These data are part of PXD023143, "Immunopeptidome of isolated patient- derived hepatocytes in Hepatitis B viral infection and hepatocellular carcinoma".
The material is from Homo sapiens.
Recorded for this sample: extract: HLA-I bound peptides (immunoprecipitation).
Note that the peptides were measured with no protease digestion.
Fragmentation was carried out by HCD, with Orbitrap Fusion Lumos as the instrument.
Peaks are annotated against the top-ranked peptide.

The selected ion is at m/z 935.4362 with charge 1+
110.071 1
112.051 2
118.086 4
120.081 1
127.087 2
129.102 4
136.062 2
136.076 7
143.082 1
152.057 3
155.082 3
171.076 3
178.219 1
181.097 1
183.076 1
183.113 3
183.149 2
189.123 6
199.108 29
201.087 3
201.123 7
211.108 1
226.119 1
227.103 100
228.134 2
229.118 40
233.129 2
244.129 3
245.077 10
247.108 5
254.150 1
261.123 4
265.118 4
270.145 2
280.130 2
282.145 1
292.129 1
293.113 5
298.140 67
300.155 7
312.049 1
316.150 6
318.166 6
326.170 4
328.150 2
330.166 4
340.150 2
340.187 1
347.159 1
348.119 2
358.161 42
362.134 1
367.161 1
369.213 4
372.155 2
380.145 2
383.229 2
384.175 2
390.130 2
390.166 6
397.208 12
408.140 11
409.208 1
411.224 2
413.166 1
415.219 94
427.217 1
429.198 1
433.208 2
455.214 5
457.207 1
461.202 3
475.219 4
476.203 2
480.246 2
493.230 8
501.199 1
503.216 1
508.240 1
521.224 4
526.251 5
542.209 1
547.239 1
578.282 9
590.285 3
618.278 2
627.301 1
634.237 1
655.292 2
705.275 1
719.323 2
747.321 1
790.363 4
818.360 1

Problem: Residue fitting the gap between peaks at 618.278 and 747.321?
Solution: Spacing 129.043 -> glutamate (E), residue mass 129.043.

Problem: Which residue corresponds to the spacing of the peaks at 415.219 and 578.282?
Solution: Subtraction gives 163.063, which matches the residue mass of tyrosine (Y) (163.063).

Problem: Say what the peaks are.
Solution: 118.086 y1 +V; 189.123 y2 +A; 318.166 y3 +E; 415.219 y4 +P; 578.282 y5 +Y; 229.118 b2 +LD; 358.161 b3 +E; 521.224 b4 +Y; 618.278 b5 +P; 747.321 b6 +E; 818.360 b7 +A; 300.155 y3-H2O; 397.208 y4-H2O; 503.216 b4-H2O; 201.123 a2; 330.166 a3; 493.230 a4; 590.285 a5; 719.323 a6; 790.363 a7; 280.130 PEA-H2O internal; 298.140 PEA internal; 372.155 EYP-H2O internal; 390.130 DEY-H2O internal; 390.166 EYP internal; 408.140 DEY internal; 461.202 YPEA internal; 136.076 imm(Y)

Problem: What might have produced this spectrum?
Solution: LDEYPEAV
Confidence: 99%
Could also be: -

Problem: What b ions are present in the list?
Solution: b2, b3, b4, b5, b6 and b7.

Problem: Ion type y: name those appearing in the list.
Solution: y1, y2, y3, y4 and y5.

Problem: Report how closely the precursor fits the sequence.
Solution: Against the calculated m/z of 935.4357, the error is +0.6 ppm.